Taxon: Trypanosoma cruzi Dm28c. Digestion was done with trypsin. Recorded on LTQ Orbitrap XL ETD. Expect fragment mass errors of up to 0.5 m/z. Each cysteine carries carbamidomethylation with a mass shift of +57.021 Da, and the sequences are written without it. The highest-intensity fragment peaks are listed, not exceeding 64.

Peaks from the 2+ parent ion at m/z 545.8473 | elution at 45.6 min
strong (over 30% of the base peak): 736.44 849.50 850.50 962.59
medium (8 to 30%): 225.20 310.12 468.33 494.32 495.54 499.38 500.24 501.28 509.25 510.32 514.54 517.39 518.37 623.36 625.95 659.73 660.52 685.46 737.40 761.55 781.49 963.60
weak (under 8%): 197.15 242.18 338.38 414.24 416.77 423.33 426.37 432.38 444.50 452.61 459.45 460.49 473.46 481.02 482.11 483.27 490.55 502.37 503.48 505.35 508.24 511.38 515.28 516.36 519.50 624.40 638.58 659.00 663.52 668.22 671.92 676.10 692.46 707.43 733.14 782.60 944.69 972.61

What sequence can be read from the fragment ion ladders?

The precursor at m/z 545.8473, charge 2+, has a neutral mass of 1089.680 Da.

y series, read from the C-terminus, beginning at water plus a proton (19.018):
y2 310.12: +291.10 = a mass that would fit C(+57.02) + M, or K/Q + Y
y3 423.33: +113.21 = L/I
y4 494.32: +70.99 = A
y5 623.36: +129.04 = E
y6 736.44: +113.08 = L/I
y7 849.50: +113.06 = L/I
y8 962.59: +113.09 = L/I
The last y ion falls 128.10 short of MH+, which corresponds to K/Q

b series, read from the N-terminus, beginning at a proton (1.007):
b2 242.18: +241.17 = a mass that would fit K/Q + L/I
b4 468.33: +226.15 = a mass that would fit E + P, or L/I + L/I
b ion 781.49: +313.16 = unidentified residues
MH+ less water exceeds the last b ion by 291.19, corresponding to a mass that would fit C(+57.02) + M, or K/Q + Y

Result: (K/Q)LLLEAL<gap 291.10>, incomplete where a mass is shown. Mass does not tell L from I, so L stands for either.

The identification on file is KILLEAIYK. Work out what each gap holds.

YK accounts for the 291.10 gap (calc. 291.158).
The peptide's calculated mass is 1089.680 Da.

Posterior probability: 0.85
Could also be: KIILEAIYK (confidence 0.15)
Fragment annotation (top candidate): b2-NH3 225.20, b2 242.18, y2 310.12, b3-NH3 338.38, y3 423.33, b4 468.33, y4 494.32, y5 623.36, y5 13C 624.40, y6 736.44, y6 13C 737.40, b7 781.49, b7 13C 782.60, y7 849.50, y7 13C 850.50, y8 962.59, y8 13C 963.60